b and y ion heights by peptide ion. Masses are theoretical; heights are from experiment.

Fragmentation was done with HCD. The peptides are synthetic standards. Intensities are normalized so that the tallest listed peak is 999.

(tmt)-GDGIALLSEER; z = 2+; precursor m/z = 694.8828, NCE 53
175.12 999 y1
287.19 140 b1
304.16 519 y2
402.22 699 b2
433.20 30 y3
459.24 919 b3
520.24 50 y4
572.32 959 b4
633.32 30 y5
643.36 799 b5
746.40 20 y6
756.45 160 b6
817.44 20 y7
869.53 10 b7
987.55 40 y9

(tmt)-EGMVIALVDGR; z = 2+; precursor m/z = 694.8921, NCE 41
175.12 120 y1
232.14 999 y2
347.17 40 y3
359.21 140 b1
416.23 110 b2
446.24 20 y4
547.27 300 b3
559.32 30 y5
630.36 60 y6
646.34 410 b4
743.44 60 y7
759.43 270 b5
830.46 310 b6
842.51 40 y8
943.55 90 b7
973.55 20 y9
1030.57 110 y10
1042.62 10 b8
1157.64 50 b9

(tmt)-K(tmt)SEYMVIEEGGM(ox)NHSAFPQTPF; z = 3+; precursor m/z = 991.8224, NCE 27
166.09 20 y1
263.14 999 y2
364.19 240 y3
402.26 20 b3(2+)
483.79 30 b4(2+)
549.31 70 b5(2+)
573.27 10 y10(2+)
587.43 20 b1
589.30 280 y5
598.84 180 b6(2+)
655.38 150 b7(2+)
719.90 140 b8(2+)
736.37 50 y6
784.43 130 b9(2+)
803.50 20 b3
812.94 40 b10(2+)
841.45 20 b11(2+)
914.96 20 b12(2+)
971.99 20 b13(2+)
1040.52 50 b14(2+)
1084.03 60 b15(2+)
1097.61 20 b5
1119.55 180 b16(2+)
1193.08 599 b17(2+)
1196.67 20 b6
1305.64 110 b19(2+)
1309.76 30 b7
1356.16 100 b20(2+)
1438.80 10 b8
1567.84 10 b9

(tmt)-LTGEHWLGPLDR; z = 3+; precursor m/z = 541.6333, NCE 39
175.12 529 y1
250.65 20 y4(2+)
290.15 30 y2
343.25 110 b1
384.22 969 b5(2+)
403.23 20 y3
444.30 70 b2
477.26 190 b6(2+)
497.27 30 y8(2+)
500.28 170 y4
501.32 130 b3
533.80 50 b7(2+)
557.30 739 y5
562.31 50 b8(2+)
630.37 999 b4
670.39 579 y6
767.42 360 b5
856.47 200 y7

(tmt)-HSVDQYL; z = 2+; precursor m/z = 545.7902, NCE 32
132.10 100 y1
295.17 290 y2
334.68 460 b4(2+)
367.23 110 b1
398.71 999 b5(2+)
454.26 160 b2
480.24 180 b6(2+)
553.33 250 b3
668.36 589 b4
796.42 839 b5
959.48 70 b6

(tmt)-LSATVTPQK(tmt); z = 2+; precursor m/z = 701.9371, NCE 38
343.25 140 b1
376.28 170 y1
430.29 100 b2
501.32 90 b3
504.33 20 y2
601.39 400 y3
602.37 200 b4
701.44 320 b5
702.43 999 y4
801.50 50 y5
802.49 180 b6
902.55 40 y6
973.59 30 y7
1027.60 20 b8
1060.62 70 y8

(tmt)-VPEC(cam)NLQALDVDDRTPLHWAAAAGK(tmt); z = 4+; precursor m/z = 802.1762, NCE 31
329.24 363 b1
376.28 151 y1
433.30 651 y2
452.27 30 y7(2+)
503.29 30 y12(3+)
504.33 696 y3
520.80 121 y8(2+)
541.64 30 y13(3+)
555.33 121 b3
575.37 696 y4
613.00 45 y15(3+)
646.41 984 y5
689.04 15 y17(3+)
715.36 91 b4
717.45 818 y6
754.44 76 y12(2+)
768.39 681 b18(3+)
811.95 91 y13(2+)
829.41 348 b5
830.42 469 b19(3+)
854.10 696 b20(3+)
869.47 76 y14(2+)
877.78 469 b21(3+)
884.46 15 y22(3+)
901.46 318 b22(3+)
903.52 363 y7
919.00 121 y15(2+)
925.14 182 b23(3+)
927.96 45 b14(2+)
942.49 182 b6
944.14 15 b24(3+)
959.82 121 y24(3+)
976.51 257 y16(2+)
978.49 106 b15(2+)
1033.06 212 y17(2+)
1040.58 30 y8
1068.57 303 y18(2+)
1070.55 151 b7
1083.56 999 b17(2+)
1132.60 106 y19(2+)
1141.59 76 b8
1152.09 439 b18(2+)
1369.70 76 b10
1583.79 45 b12
1698.82 30 b13

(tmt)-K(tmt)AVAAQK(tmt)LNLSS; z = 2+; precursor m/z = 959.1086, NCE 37
193.08 20 y2
306.17 20 y3
514.34 30 b6(2+)
587.43 629 b1
658.47 380 b2
692.97 669 b7(2+)
749.51 280 b8(2+)
757.53 360 b3
806.53 999 b9(2+)
828.57 330 b4
863.07 240 b10(2+)
890.55 120 y6
899.61 220 b5
906.59 180 b11(2+)
1018.61 60 y7
1027.67 250 b6
1089.65 80 y8
1160.68 110 y9
1259.75 50 y10
1330.79 80 y11

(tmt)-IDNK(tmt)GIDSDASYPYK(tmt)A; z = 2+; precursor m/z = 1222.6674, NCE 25
343.25 62 b1
447.31 100 y2
458.28 400 b2
572.32 50 b3
707.43 937 y4
869.46 50 b12(2+)
870.49 150 y5
929.58 125 b4
937.01 50 y13(2+)
957.52 87 y6
994.03 999 y14(2+)
1028.56 874 y7
1051.54 150 y15(2+)
1099.69 100 b6
1143.59 100 y8
1178.14 861 b15(2+)
1230.62 749 y9
1345.65 125 y10
1416.77 587 b9
1487.81 75 b10
1737.91 225 b12
1987.05 75 y14

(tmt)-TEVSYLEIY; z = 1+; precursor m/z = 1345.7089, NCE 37
331.22 180 b1
460.26 999 b2
559.33 539 b3
646.36 839 b4
809.42 579 b5
922.51 400 b6
1051.55 360 b7

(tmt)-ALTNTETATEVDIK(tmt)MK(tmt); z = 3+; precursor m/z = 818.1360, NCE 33
301.21 285 b1
376.28 500 y1
414.29 250 b2
432.79 107 y3(2+)
489.33 999 y4(2+)
507.32 178 y2
515.34 143 b3
546.85 143 y5(2+)
596.38 250 y6(2+)
629.38 107 b4
660.90 71 y7(2+)
711.43 107 y8(2+)
730.43 107 b5
746.94 71 y9(2+)
797.47 500 y10(2+)
859.47 214 b6
861.99 71 y11(2+)
864.57 107 y3
912.51 143 y12(2+)
960.52 71 b7
969.53 107 y13(2+)
973.55 178 b14(2+)
1020.06 143 y14(2+)
1039.07 71 b15(2+)
1076.60 71 y15(2+)
1092.69 178 y5
1261.65 71 b10
1320.80 36 y7
1421.84 71 y8
1475.74 71 b12